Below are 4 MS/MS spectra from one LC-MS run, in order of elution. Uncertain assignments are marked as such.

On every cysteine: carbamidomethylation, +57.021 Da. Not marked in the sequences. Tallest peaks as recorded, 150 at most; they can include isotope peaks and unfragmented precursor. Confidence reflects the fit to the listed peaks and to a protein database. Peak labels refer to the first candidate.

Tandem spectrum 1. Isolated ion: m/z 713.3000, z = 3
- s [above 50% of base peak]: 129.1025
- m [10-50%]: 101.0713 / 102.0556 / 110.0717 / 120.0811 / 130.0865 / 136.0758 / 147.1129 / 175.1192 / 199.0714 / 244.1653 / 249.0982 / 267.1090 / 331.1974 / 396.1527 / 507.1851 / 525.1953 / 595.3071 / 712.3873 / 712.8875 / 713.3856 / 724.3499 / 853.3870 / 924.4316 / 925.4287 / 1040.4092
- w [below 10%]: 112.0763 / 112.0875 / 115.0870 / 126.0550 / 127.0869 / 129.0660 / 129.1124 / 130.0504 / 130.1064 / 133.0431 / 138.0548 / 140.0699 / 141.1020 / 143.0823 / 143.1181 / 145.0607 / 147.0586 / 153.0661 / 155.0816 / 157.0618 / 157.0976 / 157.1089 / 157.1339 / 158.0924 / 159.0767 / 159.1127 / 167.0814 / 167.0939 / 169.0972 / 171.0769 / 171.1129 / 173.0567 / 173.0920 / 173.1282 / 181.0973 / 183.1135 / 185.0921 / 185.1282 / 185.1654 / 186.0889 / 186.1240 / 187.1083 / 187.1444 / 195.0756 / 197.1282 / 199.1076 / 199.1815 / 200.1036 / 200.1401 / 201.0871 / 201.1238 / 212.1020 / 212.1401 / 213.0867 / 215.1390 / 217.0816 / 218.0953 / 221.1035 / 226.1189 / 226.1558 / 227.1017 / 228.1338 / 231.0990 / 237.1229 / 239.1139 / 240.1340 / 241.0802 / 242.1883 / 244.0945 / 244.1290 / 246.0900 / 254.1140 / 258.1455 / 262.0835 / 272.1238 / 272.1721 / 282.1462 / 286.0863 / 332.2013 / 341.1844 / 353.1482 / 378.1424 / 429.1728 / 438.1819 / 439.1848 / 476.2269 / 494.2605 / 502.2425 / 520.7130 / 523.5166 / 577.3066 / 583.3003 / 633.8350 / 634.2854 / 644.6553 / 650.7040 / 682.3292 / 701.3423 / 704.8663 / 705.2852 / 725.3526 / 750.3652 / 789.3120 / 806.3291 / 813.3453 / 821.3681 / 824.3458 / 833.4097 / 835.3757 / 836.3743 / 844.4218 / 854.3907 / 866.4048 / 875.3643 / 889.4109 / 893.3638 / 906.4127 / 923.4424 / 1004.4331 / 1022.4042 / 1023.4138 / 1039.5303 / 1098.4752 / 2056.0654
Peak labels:
129.1025: y1-H2O
136.0758: immonium Y
110.0717: immonium H
244.1653: y2
147.1129: y1
102.0556: immonium E
924.4316: y8
331.1974: y3
853.3870: y7
130.0865: y1-NH3
396.1527: internal HEE
724.3499: y6
925.4287: y8 isotope
595.3071: y5
854.3907: y7 isotope
226.1558: y2-H2O
378.1424: internal HEE-H2O
725.3526: y6 isotope
157.0976: y3-H2O 2+
835.3757: y7-H2O
494.2605: y4
836.3743: y7-H2O isotope
906.4127: y8-H2O
332.2013: y3 isotope
173.0567: b1
145.0607: a1
Assignment: (+43.01)-EHEEPTTSEMAEETYSPK
P(correct): 0.90
Chemical formula: C88H132N22O38S | Calculated mass: 2136.8794 Da | Error: -0.6 ppm | Share of listed intensity explained: 40%

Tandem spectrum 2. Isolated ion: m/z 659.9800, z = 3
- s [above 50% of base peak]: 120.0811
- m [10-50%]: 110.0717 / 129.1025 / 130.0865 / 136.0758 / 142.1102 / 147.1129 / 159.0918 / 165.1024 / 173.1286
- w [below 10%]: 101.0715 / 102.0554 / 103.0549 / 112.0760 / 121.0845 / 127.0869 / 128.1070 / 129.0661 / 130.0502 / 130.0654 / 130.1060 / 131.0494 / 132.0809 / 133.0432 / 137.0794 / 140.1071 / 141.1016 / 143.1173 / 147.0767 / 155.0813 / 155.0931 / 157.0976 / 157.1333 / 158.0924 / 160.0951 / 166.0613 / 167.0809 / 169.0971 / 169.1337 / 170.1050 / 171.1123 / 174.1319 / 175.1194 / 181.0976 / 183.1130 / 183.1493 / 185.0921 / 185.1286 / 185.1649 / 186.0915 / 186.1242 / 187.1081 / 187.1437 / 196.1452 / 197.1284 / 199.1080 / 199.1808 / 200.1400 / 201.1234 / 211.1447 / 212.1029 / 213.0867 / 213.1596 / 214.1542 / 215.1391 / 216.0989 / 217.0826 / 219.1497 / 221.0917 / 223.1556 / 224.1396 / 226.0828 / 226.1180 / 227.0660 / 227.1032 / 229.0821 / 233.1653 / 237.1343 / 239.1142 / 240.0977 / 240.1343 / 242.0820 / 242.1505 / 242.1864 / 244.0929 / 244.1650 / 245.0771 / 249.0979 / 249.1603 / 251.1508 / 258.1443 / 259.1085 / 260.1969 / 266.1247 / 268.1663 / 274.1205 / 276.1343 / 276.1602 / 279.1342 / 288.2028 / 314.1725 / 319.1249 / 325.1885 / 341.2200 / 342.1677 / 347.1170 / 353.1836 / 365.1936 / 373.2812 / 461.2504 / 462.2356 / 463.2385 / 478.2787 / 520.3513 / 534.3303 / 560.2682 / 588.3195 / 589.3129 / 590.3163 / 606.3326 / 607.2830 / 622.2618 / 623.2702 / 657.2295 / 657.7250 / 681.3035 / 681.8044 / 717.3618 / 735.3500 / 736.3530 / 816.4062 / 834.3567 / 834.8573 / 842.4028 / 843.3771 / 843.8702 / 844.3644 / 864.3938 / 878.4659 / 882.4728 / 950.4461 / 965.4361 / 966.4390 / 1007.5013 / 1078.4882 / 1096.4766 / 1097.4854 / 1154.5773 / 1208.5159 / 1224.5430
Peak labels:
120.0811: immonium F
129.1025: y1-H2O
110.0717: immonium H
147.1129: y1
130.0865: y1-NH3
159.0918: immonium W
121.0845: immonium F isotope
102.0554: immonium E
276.1343: b2
101.0715: immonium Q
133.0432: immonium C(cam)
462.2356: y3
622.2618: y4
259.1085: b2-NH3
258.1443: y2-H2O
735.3500: y5
1096.4766: y8
965.4361: y7
681.3035: y10 2+
843.3771: b13-NH3 2+
1097.4854: y8 isotope
966.4390: y7 isotope
1224.5430: y9
478.2787: internal LVHQ
736.3530: y5 isotope
681.8044: y10 2+ isotope
276.1602: y2
160.0951: immonium W isotope
623.2702: y4 isotope
463.2385: y3 isotope
365.1936: internal VHQ
864.3938: y6
Assignment: FQQ(+0.98)LVHQMTELCWEK
P(correct): 0.60
Alternatives: FQQLVHQMTELCWEK isolated at M+1, 0.35

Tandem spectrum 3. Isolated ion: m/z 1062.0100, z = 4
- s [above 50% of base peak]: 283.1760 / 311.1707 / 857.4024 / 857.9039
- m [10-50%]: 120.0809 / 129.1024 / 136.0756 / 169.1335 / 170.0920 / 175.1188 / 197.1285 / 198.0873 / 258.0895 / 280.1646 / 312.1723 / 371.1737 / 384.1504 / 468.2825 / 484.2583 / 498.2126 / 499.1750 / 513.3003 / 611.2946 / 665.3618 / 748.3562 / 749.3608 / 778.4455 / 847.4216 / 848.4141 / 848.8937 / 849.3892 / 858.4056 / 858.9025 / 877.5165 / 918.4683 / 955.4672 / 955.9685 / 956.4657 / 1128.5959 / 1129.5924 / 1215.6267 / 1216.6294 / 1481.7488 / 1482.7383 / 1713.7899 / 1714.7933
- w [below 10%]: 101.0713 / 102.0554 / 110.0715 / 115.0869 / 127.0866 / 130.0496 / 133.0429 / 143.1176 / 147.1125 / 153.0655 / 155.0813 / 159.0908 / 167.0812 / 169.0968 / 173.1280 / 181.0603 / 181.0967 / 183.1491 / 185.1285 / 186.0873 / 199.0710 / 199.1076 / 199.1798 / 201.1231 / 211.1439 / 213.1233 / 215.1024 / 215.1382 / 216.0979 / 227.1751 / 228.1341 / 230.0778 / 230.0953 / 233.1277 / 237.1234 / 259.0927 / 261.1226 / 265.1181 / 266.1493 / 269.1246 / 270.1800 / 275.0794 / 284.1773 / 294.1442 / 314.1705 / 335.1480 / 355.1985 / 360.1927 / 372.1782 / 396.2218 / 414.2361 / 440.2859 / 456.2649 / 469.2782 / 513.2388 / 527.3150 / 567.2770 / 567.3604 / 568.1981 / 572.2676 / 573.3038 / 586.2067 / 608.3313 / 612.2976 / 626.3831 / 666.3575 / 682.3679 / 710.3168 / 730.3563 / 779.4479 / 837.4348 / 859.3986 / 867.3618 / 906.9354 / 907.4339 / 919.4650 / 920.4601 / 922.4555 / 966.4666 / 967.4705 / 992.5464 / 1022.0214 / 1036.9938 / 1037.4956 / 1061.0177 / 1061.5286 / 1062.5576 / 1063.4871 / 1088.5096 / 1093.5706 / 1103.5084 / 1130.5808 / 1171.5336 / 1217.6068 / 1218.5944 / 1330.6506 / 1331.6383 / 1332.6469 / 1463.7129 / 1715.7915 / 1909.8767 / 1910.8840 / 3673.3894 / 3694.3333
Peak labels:
857.4024: y15 2+
857.9039: y15 2+ isotope
858.4056: y15 2+ 2nd isotope
748.3562: y5
371.1737: internal PCL
1128.5959: y9
136.0756: immonium Y
749.3608: y5 isotope
955.4672: y17 2+
499.1750: internal PGNDD
611.2946: y4
847.4216: y6
384.1504: internal PGND
1215.6267: y10
918.4683: y7
175.1188: y1
498.2126: y3
1129.5924: y9 isotope
1216.6294: y10 isotope
858.9025: y15 2+ 3rd isotope
955.9685: y17 2+ isotope
1714.7933: y15 isotope
1713.7899: y15
956.4657: y17 2+ 2nd isotope
849.3892: y15-NH3 2+ isotope
848.8937: y15-NH3 2+
468.2825: internal PTVGI
484.2583: internal PCLI
1037.4956: y18 2+ isotope
1330.6506: y11
919.4650: y7 isotope
355.1985: internal PTVG
1715.7915: y15 2nd isotope
133.0429: immonium C(cam)
1036.9938: y18 2+
335.1480: y2
920.4601: y7 2nd isotope
110.0715: immonium H
612.2976: y4 isotope
586.2067: internal PGNDDS
907.4339: y16 2+ isotope
372.1782: internal PCL isotope
906.9354: y16 2+
270.1800: internal VGI
360.1927: internal YPV
269.1246: internal PGN
Assignment: (+43.01)-M(+15.99)NIPTVGIVDTNCNPCLITYPVPGNDDSPLAVHLYCR
P(correct): 0.90
Chemical formula: C182H286N50O59S4 | Calculated mass: 4243.9799 Da | Error: +7.3 ppm | Share of listed intensity explained: 48%

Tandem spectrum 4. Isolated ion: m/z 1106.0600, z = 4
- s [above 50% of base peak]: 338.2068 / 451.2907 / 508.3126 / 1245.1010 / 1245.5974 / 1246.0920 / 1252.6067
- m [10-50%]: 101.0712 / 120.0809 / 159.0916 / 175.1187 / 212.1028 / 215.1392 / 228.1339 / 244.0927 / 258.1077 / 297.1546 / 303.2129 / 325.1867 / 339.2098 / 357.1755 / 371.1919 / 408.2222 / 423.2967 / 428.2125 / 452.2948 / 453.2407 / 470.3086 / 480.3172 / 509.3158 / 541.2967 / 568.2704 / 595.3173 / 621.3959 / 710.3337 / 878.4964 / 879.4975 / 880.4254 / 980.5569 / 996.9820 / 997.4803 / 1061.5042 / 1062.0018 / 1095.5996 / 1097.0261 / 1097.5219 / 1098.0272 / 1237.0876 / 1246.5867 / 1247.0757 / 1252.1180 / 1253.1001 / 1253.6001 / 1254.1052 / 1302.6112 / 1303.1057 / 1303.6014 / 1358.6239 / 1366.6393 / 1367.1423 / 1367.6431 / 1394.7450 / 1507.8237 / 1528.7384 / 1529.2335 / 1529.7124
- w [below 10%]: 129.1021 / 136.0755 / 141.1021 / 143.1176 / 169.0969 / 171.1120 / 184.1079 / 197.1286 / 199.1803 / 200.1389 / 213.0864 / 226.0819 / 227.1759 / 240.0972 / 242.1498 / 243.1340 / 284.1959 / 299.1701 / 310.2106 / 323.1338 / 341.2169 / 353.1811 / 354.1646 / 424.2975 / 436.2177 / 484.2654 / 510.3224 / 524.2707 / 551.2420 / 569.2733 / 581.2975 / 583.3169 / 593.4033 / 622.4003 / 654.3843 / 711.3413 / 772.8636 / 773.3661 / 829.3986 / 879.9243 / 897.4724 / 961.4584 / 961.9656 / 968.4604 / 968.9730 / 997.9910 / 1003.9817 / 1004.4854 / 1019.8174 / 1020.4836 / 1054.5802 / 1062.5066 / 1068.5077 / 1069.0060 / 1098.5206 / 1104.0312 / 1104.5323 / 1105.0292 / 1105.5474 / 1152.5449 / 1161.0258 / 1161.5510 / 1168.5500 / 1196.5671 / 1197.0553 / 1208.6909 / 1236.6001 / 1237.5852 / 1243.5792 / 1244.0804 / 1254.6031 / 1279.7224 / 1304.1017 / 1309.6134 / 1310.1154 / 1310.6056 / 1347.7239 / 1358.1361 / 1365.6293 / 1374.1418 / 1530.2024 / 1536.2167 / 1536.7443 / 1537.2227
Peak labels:
1245.5974: y20 2+ isotope
508.3126: b5-H2O
1245.1010: y20 2+
1246.0920: y20 2+ 2nd isotope
338.2068: b3-H2O
451.2907: b4-H2O
175.1187: y1
1246.5867: y20 2+ 3rd isotope
568.2704: internal PNIQD
878.4964: b8-H2O
509.3158: b5-H2O isotope
371.1919: internal IQE
621.3959: b6-H2O
303.2129: y2
1097.0261: y17 2+
325.1867: internal PNI
1097.5219: y17 2+ isotope
1303.1057: y21 2+ isotope
1529.2335: y25 2+ isotope
1303.6014: y21 2+ 2nd isotope
1302.6112: y21 2+
428.2125: internal GIQE
1098.0272: y17 2+ 2nd isotope
1367.6431: y22 2+ 2nd isotope
339.2098: b3-H2O isotope
1367.1423: y22 2+ isotope
1366.6393: y22 2+
1062.0018: y16 2+ isotope
452.2948: b4-H2O isotope
297.1546: internal PAQ
880.4254: y13 2+ isotope
357.1755: internal LNE
997.4803: y15 2+ isotope
996.9820: y15 2+
1061.5042: y16 2+
1528.7384: y25 2+
101.0712: immonium Q
215.1392: a2
595.3173: y4
879.4975: b8-H2O isotope
1304.1017: y21 2+ 3rd isotope
284.1959: internal LLG
569.2733: internal PNIQD isotope
136.0755: immonium Y
1236.6001: y20-NH3 2+
622.4003: b6-H2O isotope
1062.5066: y16 2+ 2nd isotope
353.1811: internal IQE-H2O
354.1646: y5-NH3 2+
961.9656: y14 2+ isotope
299.1701: internal GIQ
1358.1361: y22-NH3 2+
1152.5449: y18-NH3 2+
510.3224: b5-H2O 2nd isotope
961.4584: y14 2+
1196.5671: y19 2+
773.3661: y11 2+ isotope
772.8636: y11 2+
829.3986: y12 2+
1098.5206: y17 2+ 3rd isotope
879.9243: y13 2+
341.2169: internal LLN
243.1340: b2
Assignment: Q(+0.98)ILLGIQELLNEPNIQDPAQAEAYTIYCQNRVEYEKR
P(correct): 0.45
Alternatives: QILLGIQELLNEPNIQDPAQAEAYTIYCQNRVEYEKR isolated at M+1, 0.25; QILLGIQELLN(+0.98)EPNIQDPAQAEAYTIYCQNRVEYEKR, 0.10; QILLGIQ(+0.98)ELLNEPNIQDPAQAEAYTIYCQNRVEYEKR, 0.05

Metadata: Sample species: Homo sapiens. The sample: strain: ZR-75-1; material: cultured breast cancer cells; health: breast carcinoma cell line; method: label-free LC-MS/MS, Q Exactive. Proteolysis: trypsin. Fragmented by HCD.